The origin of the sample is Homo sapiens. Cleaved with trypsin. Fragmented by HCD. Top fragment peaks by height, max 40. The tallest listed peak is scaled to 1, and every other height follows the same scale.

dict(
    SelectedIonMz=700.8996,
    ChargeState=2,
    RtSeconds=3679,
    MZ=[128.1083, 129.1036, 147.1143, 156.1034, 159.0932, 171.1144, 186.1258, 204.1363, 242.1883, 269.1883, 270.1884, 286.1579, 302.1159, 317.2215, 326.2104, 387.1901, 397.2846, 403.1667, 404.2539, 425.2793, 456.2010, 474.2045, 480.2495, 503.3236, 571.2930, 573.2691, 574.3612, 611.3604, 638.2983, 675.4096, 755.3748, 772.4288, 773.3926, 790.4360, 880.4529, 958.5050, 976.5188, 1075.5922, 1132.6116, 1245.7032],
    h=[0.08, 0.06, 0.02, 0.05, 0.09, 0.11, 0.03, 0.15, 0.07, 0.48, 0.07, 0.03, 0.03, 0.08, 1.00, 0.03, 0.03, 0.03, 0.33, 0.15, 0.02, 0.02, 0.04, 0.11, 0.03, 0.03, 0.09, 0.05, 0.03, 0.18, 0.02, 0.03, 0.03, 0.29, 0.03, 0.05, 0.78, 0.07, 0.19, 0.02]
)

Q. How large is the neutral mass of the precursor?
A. Computed: 1399.785 Da. Method: (m/z − 1.00728) × 2.

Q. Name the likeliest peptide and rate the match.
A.
#1 [Acetyl]-ILGVWDTAVSLGK (prob. 0.99)

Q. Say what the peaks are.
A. 128.1083 (a1) | 129.1036 (y1-H2O) | 147.1143 (y1) | 156.1034 (b1) | 159.0932 (immonium W) | 171.1144 (int. LG) | 186.1258 (y2-H2O) | 204.1363 (y2) | 269.1883 (b2) | 286.1579 (int. VW) | 302.1159 (int. WD) | 317.2215 (y3) | 326.2104 (b3) | 387.1901 (int. DTAV) | 397.2846 (a4) | 403.1667 (int. WDT) | 404.2539 (y4) | 425.2793 (b4) | 474.2045 (int. WDTA) | 480.2495 (y9-NH3^2) | 503.3236 (y5) | 574.3612 (y6) | 611.3604 (b5) | 675.4096 (y7) | 772.4288 (y8-H2O) | 790.4360 (y8) | 958.5050 (y9-H2O) | 976.5188 (y9) | 1075.5922 (y10) | 1132.6116 (y11) | 1245.7032 (y12)